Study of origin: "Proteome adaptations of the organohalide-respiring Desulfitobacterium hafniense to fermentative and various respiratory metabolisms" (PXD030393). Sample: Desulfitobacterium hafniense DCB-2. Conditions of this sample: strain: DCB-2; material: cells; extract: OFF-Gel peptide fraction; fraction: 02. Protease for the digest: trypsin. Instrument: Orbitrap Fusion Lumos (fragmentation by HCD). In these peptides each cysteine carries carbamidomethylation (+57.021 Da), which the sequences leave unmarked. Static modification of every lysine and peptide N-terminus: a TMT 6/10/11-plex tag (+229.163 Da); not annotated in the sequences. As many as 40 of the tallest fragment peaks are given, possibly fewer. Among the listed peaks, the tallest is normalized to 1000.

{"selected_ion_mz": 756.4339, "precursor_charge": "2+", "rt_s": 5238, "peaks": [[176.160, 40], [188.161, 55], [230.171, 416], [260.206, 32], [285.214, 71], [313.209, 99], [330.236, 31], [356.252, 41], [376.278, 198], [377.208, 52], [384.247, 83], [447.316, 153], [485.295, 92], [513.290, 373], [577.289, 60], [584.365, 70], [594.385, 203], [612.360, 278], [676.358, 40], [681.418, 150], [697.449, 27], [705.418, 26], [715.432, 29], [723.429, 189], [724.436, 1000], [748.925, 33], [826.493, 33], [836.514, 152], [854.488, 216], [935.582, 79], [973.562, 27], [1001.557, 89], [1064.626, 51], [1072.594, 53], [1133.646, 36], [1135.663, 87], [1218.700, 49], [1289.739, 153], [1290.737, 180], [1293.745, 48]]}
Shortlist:
1. M[Oxidation]AEVIEFAK - 99%
PTMs: oxidation on M1 | Elemental formula: C63[13C]8H116N12[15N]2O19S | Calculated monoisotopic mass: 1510.8471 Da | Mass error: +4.1 ppm | Share of listed intensity explained: 75% | Observed mass: 1510.853 Da | Order not fixed by the main ion series: none
Assignments:
y1+ 376.278
y2+ 447.316
y3+ 594.385
y4+ 723.429
y5+ 836.514
y6+ 935.582
y7+ 1064.626
y8+ 1135.663
b1+ 377.208
b3+ 577.289
b4+ 676.358
y4-H2O+ 705.418
b2-CH4SO+ 384.247
b3-CH4SO+ 513.290
b4-CH4SO+ 612.360
b6-CH4SO+ 854.488
b7-CH4SO+ 1001.557
b8-CH4SO+ 1072.594
precursor-CH4SO++ 724.436
intact tag 230.171